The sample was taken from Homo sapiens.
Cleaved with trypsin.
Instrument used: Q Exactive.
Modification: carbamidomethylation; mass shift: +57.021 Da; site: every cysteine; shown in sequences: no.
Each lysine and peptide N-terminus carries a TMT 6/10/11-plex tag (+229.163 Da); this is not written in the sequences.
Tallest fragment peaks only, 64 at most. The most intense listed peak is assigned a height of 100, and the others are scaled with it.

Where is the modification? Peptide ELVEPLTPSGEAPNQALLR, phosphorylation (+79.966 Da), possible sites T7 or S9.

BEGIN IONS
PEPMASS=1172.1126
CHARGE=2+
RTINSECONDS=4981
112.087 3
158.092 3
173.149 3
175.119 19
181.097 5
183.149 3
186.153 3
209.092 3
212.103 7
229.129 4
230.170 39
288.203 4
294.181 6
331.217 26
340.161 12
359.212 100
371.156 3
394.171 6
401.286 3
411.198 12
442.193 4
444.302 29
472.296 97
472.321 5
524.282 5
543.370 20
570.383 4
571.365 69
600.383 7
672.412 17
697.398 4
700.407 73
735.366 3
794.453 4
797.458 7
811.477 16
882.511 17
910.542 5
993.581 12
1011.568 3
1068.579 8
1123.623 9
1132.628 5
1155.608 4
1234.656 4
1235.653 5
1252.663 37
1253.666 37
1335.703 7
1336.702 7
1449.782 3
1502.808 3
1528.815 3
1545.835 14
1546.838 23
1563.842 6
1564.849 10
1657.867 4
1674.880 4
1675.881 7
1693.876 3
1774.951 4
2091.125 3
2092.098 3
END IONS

T7 accounts for y(11) at 1155.608 and y(12) at 1252.663, which S9 cannot do. The modification resides on T7; written in full, ELVEPLT(ph)PSGEAPNQALLR.

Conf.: firm
Peak identities: imm R-NH3 = 112.087 | y(1)-NH3 = 158.092 | y(1) = 175.119 | int PN = 212.103 | cleaved tag = 230.170 | y(2) = 288.203 | a(1) = 331.217 | int PNQ = 340.161 | b(1) = 359.212 | int PSGE = 371.156 | y(3) = 401.286 | int APNQ = 411.198 | int PSGEA = 442.193 | a(2) = 444.302 | b(2) = 472.296 | y(4) = 472.321 | int PNQAL = 524.282 | a(3) = 543.370 | b(3) = 571.365 | y(5) = 600.383 | a(4) = 672.412 | y(6)-NH3 = 697.398 | b(4) = 700.407 | y(7)-NH3 = 794.453 | b(5) = 797.458 | y(7) = 811.477 | y(8) = 882.511 | b(6) = 910.542 | b(7)-H3PO4 = 993.581 | y(10) = 1068.579 | y(11) = 1155.608 | y(12)-H2O = 1234.656 | y(12)-H2O isotope = 1235.653 | y(12) = 1252.663 | y(12) isotope = 1253.666 | y(13)-H3PO4 = 1335.703 | y(13)-H3PO4 isotope = 1336.702 | y(15)-H3PO4 = 1545.835 | y(15)-H3PO4 isotope = 1546.838 | y(16)-H3PO4 = 1674.880 | y(16)-H3PO4 isotope = 1675.881